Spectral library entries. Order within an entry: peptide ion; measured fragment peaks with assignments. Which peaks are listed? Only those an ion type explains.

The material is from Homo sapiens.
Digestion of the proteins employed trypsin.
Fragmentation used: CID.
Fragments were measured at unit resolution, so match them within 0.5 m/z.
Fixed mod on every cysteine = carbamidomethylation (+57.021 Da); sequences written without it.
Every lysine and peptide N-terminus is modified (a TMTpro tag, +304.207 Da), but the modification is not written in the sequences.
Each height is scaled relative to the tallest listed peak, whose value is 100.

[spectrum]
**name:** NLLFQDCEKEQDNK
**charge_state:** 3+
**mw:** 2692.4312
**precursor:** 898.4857
m/z height ion
419.4 13.99 b1
451.4 13.81 y1
532.4 11.60 b2
565.5 47.63 y2
566.4 5.83 y2 isotope
645.6 23.53 b3
680.5 8.18 y3
685.6 18.11 y6²⁺
792.7 9.80 b4
808.6 11.03 y4
830.1 55.28 y8²⁺
879.3 21.61 b9²⁺
887.6 8.21 y9²⁺
920.8 7.70 b5
937.7 13.06 y5
943.8 23.15 b10²⁺
951.9 6.89 y10²⁺
1025.3 24.75 y11²⁺
1035.8 43.64 b6
1036.9 7.68 b6 isotope
1065.4 100.00 b12²⁺
1081.7 13.52 y12²⁺
1122.5 18.44 b13²⁺
1138.5 13.60 y13²⁺
1325.0 10.34 b8
Conf.: 99%

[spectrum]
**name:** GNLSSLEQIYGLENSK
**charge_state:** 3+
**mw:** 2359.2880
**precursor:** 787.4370
m/z height ion
451.4 42.38 y1
452.4 8.67 y1 isotope
503.5 26.68 b7²⁺
538.5 26.12 y2
539.5 6.40 y2 isotope
558.0 14.90 y7²⁺
567.6 28.12 b8²⁺
589.4 8.15 b3
614.7 7.87 y8²⁺
624.0 81.45 b9²⁺
634.5 7.27 y3-H2O
635.5 18.59 y3-NH3
652.6 45.56 y3
653.6 10.40 y3 isotope
676.5 8.21 b4
678.7 5.72 y9²⁺
696.7 9.37 b10-H2O²⁺
705.8 66.60 b10²⁺
725.2 8.61 b11-H2O²⁺
734.0 43.77 b11²⁺
745.6 5.71 b5-H2O
763.6 27.93 b5
764.6 29.83 y4-NH3
781.6 9.39 y4
855.0 12.57 b13²⁺
876.6 11.31 b6
894.8 6.44 y5
951.8 29.52 y6
952.7 14.11 y6 isotope
956.0 100.00 b15²⁺
1005.8 11.10 b7
1006.8 5.44 b7 isotope
1114.8 15.01 y7
1133.9 9.92 b8
1134.9 5.34 b8 isotope
1247.0 23.91 b9
1247.9 18.73 b9 isotope
1410.1 6.73 b10
1411.1 6.46 b10 isotope
Conf.: 99%

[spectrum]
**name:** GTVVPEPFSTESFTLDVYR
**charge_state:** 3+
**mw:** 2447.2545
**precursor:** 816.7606
m/z height ion
338.3 10.60 y2
437.5 7.67 y3
552.4 39.65 y4
553.4 13.22 y4 isotope
562.5 11.46 b3
566.6 13.54 b8²⁺
610.2 3.76 b9²⁺
660.5 5.93 b10²⁺
661.6 100.00 b4
662.6 21.24 b4 isotope
665.6 12.78 y5
666.6 4.06 y5 isotope
716.3 15.10 b11-H2O²⁺
759.7 4.11 b12-H2O²⁺
766.6 19.48 y6
767.6 6.56 y6 isotope
768.7 14.47 b12²⁺
781.8 52.15 y13²⁺
883.8 18.43 b14-H2O²⁺
887.7 46.09 b6
888.7 16.98 b6 isotope
892.5 6.50 b14²⁺
894.9 83.98 y15²⁺
913.7 14.88 y7
914.6 8.53 y7 isotope
940.1 27.47 b15-H2O²⁺
949.3 7.78 b15²⁺
1000.7 21.64 y8
1001.7 15.05 y8 isotope
1129.8 8.53 y9
1130.7 7.40 y9 isotope
1218.9 4.10 b9
1317.8 3.86 y11
Conf.: 99%

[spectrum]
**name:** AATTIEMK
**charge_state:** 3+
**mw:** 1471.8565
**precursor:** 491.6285
m/z height ion
291.8 12.96 y2²⁺
325.3 3.12 b4²⁺
356.3 12.87 y3²⁺
372.9 39.94 b5-H2O²⁺
381.9 43.46 b5²⁺
412.9 6.46 y4²⁺
446.5 100.00 b6²⁺
451.4 85.45 y1
452.4 12.15 y1 isotope
485.7 14.14 p-H2O³⁺
511.8 38.72 b7²⁺
548.4 5.83 b3
582.5 50.00 y2
583.4 7.76 y2 isotope
649.5 13.34 b4
650.6 4.27 b4 isotope
693.5 4.89 y3-H2O
711.5 20.36 y3
712.5 4.61 y3 isotope
762.6 15.86 b5
891.7 19.35 b6
892.6 4.10 b6 isotope
Conf.: 98%

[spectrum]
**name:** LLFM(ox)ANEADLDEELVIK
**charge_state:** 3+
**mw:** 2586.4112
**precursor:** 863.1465
m/z height ion
451.5 29.88 y1
452.5 3.30 y1 isotope
546.6 3.61 y2-H2O
564.5 50.20 y2
565.5 9.30 y2 isotope
663.6 11.22 y3
664.6 3.97 y3 isotope
720.1 4.76 b10²⁺
776.8 3.64 y4
825.7 2.04 b4
897.7 3.34 b13-H2O²⁺
905.8 1.79 y5
906.8 26.42 b13²⁺
963.4 58.45 b14²⁺
1010.7 2.17 b6
1013.0 100.00 b15²⁺
1325.9 2.54 b9
Conf.: 99%